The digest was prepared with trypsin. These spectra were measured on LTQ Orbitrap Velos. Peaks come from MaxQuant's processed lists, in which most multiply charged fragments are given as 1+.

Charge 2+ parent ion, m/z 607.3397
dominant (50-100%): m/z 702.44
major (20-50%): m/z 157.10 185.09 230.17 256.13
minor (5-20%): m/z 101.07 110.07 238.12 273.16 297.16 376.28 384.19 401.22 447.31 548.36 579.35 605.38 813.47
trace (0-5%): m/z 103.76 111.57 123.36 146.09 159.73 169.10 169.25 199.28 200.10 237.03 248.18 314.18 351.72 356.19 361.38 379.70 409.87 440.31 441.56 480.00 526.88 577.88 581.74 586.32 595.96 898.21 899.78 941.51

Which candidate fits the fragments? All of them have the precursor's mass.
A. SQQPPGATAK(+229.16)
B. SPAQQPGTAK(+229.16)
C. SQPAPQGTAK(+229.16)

B fits best.

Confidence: near certain, 99%
Assignments: y1 (376.28); y2 (447.31); y3 (548.36); y4 (605.38); y5 (702.44); y5++ (351.72); b2 (185.09); b3 (256.13); b4 (384.19); y6-NH3 (813.47); b3-H2O (238.12); a2 (157.10); a4 (356.19); internal-PA (169.10); internal-AQ (200.10); internal-PAQ (297.16); imm. Q (101.07); intact tag (230.17)